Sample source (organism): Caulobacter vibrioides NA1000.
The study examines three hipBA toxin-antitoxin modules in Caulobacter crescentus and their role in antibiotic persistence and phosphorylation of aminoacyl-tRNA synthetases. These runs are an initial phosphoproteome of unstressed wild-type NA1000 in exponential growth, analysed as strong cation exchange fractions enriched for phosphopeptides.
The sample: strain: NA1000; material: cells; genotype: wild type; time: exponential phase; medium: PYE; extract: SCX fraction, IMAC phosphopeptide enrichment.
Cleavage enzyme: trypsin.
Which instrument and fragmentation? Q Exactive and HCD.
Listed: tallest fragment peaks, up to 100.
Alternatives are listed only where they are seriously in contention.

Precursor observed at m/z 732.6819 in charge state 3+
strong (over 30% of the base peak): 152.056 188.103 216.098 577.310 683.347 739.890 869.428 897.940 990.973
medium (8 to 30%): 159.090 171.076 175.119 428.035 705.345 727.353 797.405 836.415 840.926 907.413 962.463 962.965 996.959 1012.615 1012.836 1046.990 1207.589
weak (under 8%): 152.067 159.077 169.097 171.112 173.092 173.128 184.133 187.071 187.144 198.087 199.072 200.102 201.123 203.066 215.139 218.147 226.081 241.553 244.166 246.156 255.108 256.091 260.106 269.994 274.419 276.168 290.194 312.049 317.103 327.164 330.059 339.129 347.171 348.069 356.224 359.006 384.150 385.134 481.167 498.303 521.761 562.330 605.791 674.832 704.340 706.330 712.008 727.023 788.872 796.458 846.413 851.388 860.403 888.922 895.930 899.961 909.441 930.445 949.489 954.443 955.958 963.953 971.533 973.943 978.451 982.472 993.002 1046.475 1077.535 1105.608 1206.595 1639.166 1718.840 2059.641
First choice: NTGEGGSDLPDLTAEFNFRR
Match confidence: 0.99
Modifications: none
Chemical formula: C93H142N28O34
Explained intensity: 57%
Cleavages seen: 10 of 19
Protein match: Peptidyl-prolyl cis-trans isomerase (CCNA_01653, A0A0H3C9Y1)
Protein positions: 94-113
Organism: Caulobacter vibrioides
Observed mass: 2195.024 Da
Order not fixed by the main ion series: N1-T2, P10-D11, L12-R19
Labelled peaks: internal-TG = 159.077; internal-TA = 173.092; y(1)+ = 175.119; internal-GE = 187.071; internal-LT-CO = 187.144; a(2)+ = 188.103; b(2)-H2O+ = 198.087; b(2)-NH3+ = 199.072; internal-SD = 203.066; internal-LT = 215.139; b(2)+ = 216.098; b(3)-H2O+ = 255.108; b(3)-NH3+ = 256.091; b(4)-H2O+ = 384.150; b(4)-NH3+ = 385.134; y(9)++ = 577.310; y(11)-NH3++ = 674.832; y(11)++ = 683.347; y(12)++ = 739.890; y(13)++ = 797.405; y(14)++ = 840.926; y(15)++ = 869.428; y(16)++ = 897.940; y(17)++ = 962.463; y(17)++ isotope = 962.965; y(18)++ = 990.973